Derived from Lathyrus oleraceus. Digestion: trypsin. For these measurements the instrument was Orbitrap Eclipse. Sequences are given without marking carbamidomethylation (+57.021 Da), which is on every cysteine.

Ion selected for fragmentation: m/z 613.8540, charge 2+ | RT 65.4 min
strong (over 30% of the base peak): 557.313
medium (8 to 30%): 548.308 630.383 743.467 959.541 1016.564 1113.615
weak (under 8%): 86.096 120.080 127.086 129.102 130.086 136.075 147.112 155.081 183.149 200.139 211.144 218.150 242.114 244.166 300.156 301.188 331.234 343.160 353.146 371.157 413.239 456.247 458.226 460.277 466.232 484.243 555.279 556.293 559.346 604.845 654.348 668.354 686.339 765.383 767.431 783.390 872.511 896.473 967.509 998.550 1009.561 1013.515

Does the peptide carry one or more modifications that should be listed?
Negative.

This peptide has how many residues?
12 residues long.

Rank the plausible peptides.
IPGSEIAVEIAK (confidence 0.99)

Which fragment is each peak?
{"147.112": "y1 +K", "218.150": "y2 +A", "331.234": "y3 +I", "460.277": "y4 +E", "559.346": "y5 +V", "630.383": "y6 +A", "743.467": "y7 +I", "872.511": "y8 +E", "959.541": "y9 +S", "1016.564": "y10 +G", "1113.615": "y11 +P", "557.313": "y11++", "211.144": "b2 +IP", "484.243": "b5 +GSE", "767.431": "b8 +IAV", "896.473": "b9 +E", "1009.561": "b10 +I", "129.102": "y1-H2O", "130.086": "y1-NH3", "200.139": "y2-H2O", "998.550": "y10-H2O", "548.308": "y11-H2O++", "466.232": "b5-H2O", "183.149": "a2", "456.247": "a5", "604.845": "p-H2O++", "127.086": "int PG-CO", "155.081": "int PG", "242.114": "int PGS", "300.156": "int AVE", "371.157": "int PGSE", "413.239": "int EIAV", "555.279": "int PGSEIA", "86.096": "L/I immonium"}

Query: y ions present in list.
y1, y2, y3, y4, y5, y6, y7, y8, y9, y10 and y11.

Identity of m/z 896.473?
m/z 896.473: b9, the first 9 residues (IPGSEIAVE), charge 1+.

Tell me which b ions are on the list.
b2, b5, b8, b9 and b10.

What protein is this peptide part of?
Acetyl-coenzyme A carboxylase carboxyl transferase subunit alpha, chloroplastic (ACCA, Q41008, Pisum sativum), residues 549 to 560 (other genes whose proteins hold it: 1).